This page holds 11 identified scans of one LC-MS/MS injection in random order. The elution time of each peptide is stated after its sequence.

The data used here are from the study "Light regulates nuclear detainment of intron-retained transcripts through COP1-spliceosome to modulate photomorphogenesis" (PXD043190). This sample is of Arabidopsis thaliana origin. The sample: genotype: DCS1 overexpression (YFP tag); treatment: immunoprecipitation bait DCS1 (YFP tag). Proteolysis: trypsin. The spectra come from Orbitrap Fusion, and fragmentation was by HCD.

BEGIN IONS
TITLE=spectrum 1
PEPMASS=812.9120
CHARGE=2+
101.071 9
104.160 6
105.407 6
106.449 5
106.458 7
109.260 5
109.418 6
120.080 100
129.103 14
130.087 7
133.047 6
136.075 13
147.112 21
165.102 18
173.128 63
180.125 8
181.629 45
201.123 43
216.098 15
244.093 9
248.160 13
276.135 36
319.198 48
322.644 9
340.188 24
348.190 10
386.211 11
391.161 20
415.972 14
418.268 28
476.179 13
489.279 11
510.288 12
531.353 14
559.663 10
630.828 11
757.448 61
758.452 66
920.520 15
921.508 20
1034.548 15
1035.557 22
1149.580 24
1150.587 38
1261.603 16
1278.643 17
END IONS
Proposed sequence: SLFQDNYPELVATK (prob. 99%)
Fragment assignments: 147.112 y1; 248.160 y2; 319.198 y3; 418.268 y4; 531.353 y5; 757.448 y7; 920.520 y8; 1034.548 y9; 1149.580 y10; 201.123 b2; 348.190 b3; 129.103 y1-H2O; 130.087 y1-NH3; 173.128 a2; 216.098 int. QD-CO; 244.093 int. QD; 276.135 int. FQ; 340.188 int. PEL; 391.161 int. FQD; 101.071 immonium Q; 120.080 immonium F; 136.075 immonium Y
Eluted at 90.8 min

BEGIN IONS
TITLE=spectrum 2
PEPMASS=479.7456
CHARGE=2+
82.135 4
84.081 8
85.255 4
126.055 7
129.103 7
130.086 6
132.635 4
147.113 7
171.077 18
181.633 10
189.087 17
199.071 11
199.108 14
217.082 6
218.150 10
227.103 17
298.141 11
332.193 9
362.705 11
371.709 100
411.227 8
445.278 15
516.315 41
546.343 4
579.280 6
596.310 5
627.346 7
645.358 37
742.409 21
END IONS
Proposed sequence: ESPEALNAK (prob. 99%)
Fragment assignments: 147.113 y1; 218.150 y2; 332.193 y3; 445.278 y4; 516.315 y5; 645.358 y6; 742.409 y7; 371.709 y7^2+; 217.082 b2; 129.103 y1-H2O; 130.086 y1-NH3; 627.346 y6-H2O; 362.705 y7-H2O^2+; 199.071 b2-H2O; 189.087 a2; 199.108 int. PE-CO; 227.103 int. PE; 298.141 int. PEA; 411.227 int. PEAL; 84.081 immonium K-NH3
Eluted at 19.8 min

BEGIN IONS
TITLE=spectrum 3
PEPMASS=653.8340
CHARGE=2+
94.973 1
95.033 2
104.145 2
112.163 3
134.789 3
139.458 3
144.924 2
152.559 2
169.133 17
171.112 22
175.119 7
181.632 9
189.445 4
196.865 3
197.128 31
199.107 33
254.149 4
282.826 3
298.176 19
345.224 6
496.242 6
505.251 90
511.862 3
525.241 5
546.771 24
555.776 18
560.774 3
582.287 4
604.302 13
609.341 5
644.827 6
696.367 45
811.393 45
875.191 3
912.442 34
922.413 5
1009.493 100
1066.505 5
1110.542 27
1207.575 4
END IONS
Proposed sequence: VPTPTN(+0.98)SYTGIR (prob. 99%)
Fragment assignments: 175.119 y1; 345.224 y3; 609.341 y5; 696.367 y6; 811.393 y7; 912.442 y8; 1009.493 y9; 505.251 y9^2+; 1110.542 y10; 555.776 y10^2+; 604.302 y11^2+; 197.128 b2; 298.176 b3; 496.242 y9-H2O^2+; 546.771 y10-H2O^2+; 169.133 a2; 644.827 parent-H2O^2+; 171.112 int. GI; 199.107 int. PT
Eluted at 49.3 min

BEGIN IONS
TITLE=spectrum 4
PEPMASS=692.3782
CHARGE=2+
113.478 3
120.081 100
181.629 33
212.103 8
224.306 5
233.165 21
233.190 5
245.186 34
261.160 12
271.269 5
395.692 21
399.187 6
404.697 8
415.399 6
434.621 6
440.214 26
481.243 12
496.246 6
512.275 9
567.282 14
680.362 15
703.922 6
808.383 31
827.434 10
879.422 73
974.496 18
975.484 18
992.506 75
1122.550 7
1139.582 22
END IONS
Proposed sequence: NPTPAPTEALFLL (prob. 98%)
Fragment assignments: 245.186 y2; 212.103 b2; 481.243 b5; 808.383 b8; 879.422 b9; 992.506 b10; 1139.582 b11; 974.496 b10-H2O; 975.484 b10-NH3; 1122.550 b11-NH3; 233.165 int. LF-CO; 261.160 int. LF; 399.187 int. APTE; 512.275 int. PTEAL; 567.282 int. PAPTEA; 120.081 immonium F
Eluted at 115.0 min

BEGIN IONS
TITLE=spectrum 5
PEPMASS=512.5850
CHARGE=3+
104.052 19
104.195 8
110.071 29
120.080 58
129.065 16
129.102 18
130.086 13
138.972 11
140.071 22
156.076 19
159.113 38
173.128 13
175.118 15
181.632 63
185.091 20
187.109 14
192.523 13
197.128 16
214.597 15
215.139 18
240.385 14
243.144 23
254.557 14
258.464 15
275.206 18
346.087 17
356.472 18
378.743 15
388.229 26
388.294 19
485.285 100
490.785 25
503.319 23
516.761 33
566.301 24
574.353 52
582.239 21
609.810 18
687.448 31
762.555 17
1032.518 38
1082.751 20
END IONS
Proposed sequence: ETSSVDDDLADLKK (prob. 99%)
Fragment assignments: 275.206 y2; 388.294 y3; 503.319 y4; 574.353 y5; 687.448 y6; 1032.518 y9; 516.761 y9^2+; 566.301 y10^2+; 609.810 y11^2+; 129.102 y1-H2O; 130.086 y1-NH3; 346.087 int. DDD
Eluted at 49.8 min

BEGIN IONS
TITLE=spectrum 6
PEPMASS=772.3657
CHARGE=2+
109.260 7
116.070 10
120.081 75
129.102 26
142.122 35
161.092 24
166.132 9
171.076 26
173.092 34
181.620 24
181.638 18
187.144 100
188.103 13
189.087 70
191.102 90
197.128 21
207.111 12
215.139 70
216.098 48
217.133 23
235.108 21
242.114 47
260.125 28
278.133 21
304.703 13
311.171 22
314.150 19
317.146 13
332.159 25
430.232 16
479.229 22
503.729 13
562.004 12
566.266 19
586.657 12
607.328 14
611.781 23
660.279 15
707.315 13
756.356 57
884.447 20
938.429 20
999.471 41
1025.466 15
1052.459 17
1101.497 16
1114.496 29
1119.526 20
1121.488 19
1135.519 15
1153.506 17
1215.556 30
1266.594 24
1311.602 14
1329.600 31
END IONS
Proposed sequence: ITNTDDKPFSFSTA (prob. 99%)
Fragment assignments: 191.102 y2; 278.133 y3; 756.356 y7; 884.447 y8; 999.471 y9; 1114.496 y10; 1215.556 y11; 1329.600 y12; 215.139 b2; 430.232 b4; 660.279 b6; 1119.526 b10; 1266.594 b11; 173.092 y2-H2O; 260.125 y3-H2O; 707.315 y13-NH3^2+; 197.128 b2-H2O; 311.171 b3-H2O; 187.144 a2; 161.092 int. ST-CO; 171.076 int. ST-H2O; 188.103 int. TN-CO; 189.087 int. ST; 207.111 int. FS-CO; 216.098 int. TN; 235.108 int. FS; 314.150 int. PFS-H2O; 317.146 int. TNT; 332.159 int. PFS; 479.229 int. PFSF; 120.081 immonium F
Eluted at 67.5 min

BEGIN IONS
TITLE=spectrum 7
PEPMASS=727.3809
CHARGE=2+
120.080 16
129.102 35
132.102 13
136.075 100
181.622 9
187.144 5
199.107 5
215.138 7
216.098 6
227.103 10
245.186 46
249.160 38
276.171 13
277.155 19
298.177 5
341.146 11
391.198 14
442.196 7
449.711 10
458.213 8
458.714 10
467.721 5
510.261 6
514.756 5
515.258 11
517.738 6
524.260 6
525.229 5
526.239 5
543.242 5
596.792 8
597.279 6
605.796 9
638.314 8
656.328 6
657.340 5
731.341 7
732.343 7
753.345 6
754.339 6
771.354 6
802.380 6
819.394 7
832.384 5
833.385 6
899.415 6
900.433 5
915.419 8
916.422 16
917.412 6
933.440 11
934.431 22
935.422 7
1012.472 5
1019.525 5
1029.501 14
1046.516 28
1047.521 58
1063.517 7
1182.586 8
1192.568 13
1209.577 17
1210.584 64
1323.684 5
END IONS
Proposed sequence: FKDPENTTLYIL (prob. 99%)
Fragment assignments: 132.102 y1; 245.186 y2; 276.171 b2; 391.198 b3; 731.341 b6; 832.384 b7; 933.440 b8; 1046.516 b9; 1209.577 b10; 915.419 b8-H2O; 458.213 b8-H2O^2+; 514.756 b9-H2O^2+; 187.144 int. TL-CO; 199.107 int. PE-CO; 215.138 int. TL; 216.098 int. NT; 227.103 int. PE; 249.160 int. LY-CO; 277.155 int. LY; 341.146 int. PEN; 442.196 int. PENT; 543.242 int. PENTT; 656.328 int. PENTTL; 120.080 immonium F; 136.075 immonium Y
Eluted at 94.4 min

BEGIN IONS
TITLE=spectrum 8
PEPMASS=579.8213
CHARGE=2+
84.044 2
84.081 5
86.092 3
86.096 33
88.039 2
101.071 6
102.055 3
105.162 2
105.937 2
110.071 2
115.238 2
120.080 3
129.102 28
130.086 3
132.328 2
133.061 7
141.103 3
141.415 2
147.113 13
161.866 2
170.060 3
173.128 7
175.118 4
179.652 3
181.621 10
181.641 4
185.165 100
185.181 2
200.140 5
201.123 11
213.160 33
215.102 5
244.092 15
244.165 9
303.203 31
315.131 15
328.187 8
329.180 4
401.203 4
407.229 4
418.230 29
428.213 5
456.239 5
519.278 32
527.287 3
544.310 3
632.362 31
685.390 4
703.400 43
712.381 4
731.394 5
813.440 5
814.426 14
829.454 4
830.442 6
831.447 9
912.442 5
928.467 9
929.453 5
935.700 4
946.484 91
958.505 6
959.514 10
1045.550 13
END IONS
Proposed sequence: LVDQALTN(+0.98)GVK (prob. 99%)
Fragment assignments: 147.113 y1; 303.203 y3; 418.230 y4; 519.278 y5; 632.362 y6; 703.400 y7; 946.484 y9; 1045.550 y10; 213.160 b2; 328.187 b3; 527.287 b5; 129.102 y1-H2O; 130.086 y1-NH3; 401.203 y4-NH3; 685.390 y7-H2O; 813.440 y8-H2O; 814.426 y8-NH3; 407.229 y8-H2O^2+; 928.467 y9-H2O; 929.453 y9-NH3; 185.165 a2; 215.102 int. VD; 244.092 int. DQ; 315.131 int. DQA; 428.213 int. DQAL; 84.044 immonium Q-NH3; 84.081 immonium K-NH3; 86.096 immonium L/I; 88.039 immonium D; 101.071 immonium Q
Eluted at 44.2 min

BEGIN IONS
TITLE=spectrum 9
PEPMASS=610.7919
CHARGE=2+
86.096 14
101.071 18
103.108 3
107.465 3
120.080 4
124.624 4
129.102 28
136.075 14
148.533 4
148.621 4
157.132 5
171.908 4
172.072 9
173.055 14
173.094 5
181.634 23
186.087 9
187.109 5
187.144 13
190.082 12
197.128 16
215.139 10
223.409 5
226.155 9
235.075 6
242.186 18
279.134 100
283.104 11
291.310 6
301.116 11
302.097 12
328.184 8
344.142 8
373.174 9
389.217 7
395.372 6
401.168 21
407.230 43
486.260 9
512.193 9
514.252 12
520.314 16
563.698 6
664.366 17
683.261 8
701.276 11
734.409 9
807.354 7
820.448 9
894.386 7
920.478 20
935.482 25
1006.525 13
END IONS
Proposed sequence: DGQGEDVIKPY (prob. 99%)
Fragment assignments: 279.134 y2; 407.230 y3; 520.314 y4; 734.409 y6; 920.478 y8; 173.055 b2; 301.116 b3; 701.276 b7; 389.217 y3-H2O; 283.104 b3-H2O; 683.261 b7-H2O; 302.097 int. GED; 401.168 int. GEDV; 86.096 immonium L/I; 101.071 immonium Q; 136.075 immonium Y
Eluted at 51.0 min

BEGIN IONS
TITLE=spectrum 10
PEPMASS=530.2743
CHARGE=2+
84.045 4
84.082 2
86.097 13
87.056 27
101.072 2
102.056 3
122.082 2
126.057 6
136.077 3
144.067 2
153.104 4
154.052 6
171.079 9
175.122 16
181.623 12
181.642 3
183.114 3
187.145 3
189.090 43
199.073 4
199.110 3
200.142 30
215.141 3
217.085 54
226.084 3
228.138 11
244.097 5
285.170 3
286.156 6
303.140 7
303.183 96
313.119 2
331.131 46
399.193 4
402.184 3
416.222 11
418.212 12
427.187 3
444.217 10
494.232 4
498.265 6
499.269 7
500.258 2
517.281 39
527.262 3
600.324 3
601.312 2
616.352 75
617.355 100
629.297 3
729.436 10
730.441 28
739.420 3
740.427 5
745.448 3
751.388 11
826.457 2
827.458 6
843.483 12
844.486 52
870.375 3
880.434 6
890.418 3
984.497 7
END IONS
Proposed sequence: SENIVVDQR (prob. 99%)
Fragment assignments: 175.122 y1; 303.183 y2; 418.212 y3; 517.281 y4; 616.352 y5; 729.436 y6; 843.483 y7; 217.085 b2; 331.131 b3; 444.217 b4; 285.170 y2-H2O; 286.156 y2-NH3; 499.269 y4-H2O; 500.258 y4-NH3; 826.457 y7-NH3; 199.073 b2-H2O; 313.119 b3-H2O; 427.187 b4-NH3; 189.090 a2; 416.222 a4; 200.142 int. NI-CO; 226.084 int. EN-H2O; 228.138 int. NI; 244.097 int. EN; 84.045 immonium E-H2O; 86.097 immonium L/I; 87.056 immonium N; 101.072 immonium Q; 102.056 immonium E
Eluted at 28.4 min

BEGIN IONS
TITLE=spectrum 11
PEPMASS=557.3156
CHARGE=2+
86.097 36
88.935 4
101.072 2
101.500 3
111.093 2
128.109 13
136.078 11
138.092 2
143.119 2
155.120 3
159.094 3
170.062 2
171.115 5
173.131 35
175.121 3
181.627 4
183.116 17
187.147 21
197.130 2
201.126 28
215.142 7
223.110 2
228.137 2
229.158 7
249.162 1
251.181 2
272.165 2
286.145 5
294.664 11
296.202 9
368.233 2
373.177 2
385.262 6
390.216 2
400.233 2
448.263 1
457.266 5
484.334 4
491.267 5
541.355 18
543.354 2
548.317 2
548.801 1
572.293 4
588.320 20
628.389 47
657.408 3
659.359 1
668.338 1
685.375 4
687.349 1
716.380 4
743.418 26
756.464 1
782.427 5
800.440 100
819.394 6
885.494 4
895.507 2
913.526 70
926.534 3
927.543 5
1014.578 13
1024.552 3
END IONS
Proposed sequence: VTLGDSGVRPL (prob. 99%)
Fragment assignments: 229.158 y2; 385.262 y3; 484.334 y4; 541.355 y5; 628.389 y6; 743.418 y7; 800.440 y8; 913.526 y9; 457.266 y9^2+; 1014.578 y10; 201.126 b2; 885.494 b9; 368.233 y3-NH3; 782.427 y8-H2O; 895.507 y9-H2O; 448.263 y9-H2O^2+; 183.116 b2-H2O; 296.202 b3-H2O; 173.131 a2; 548.317 parent-H2O^2+; 143.119 int. LG-CO; 171.115 int. LG; 187.147 int. TL-CO; 197.130 int. TL-H2O; 215.142 int. TL; 272.165 int. TLG; 286.145 int. LGD; 373.177 int. LGDS; 86.097 immonium L/I
Eluted at 62.1 min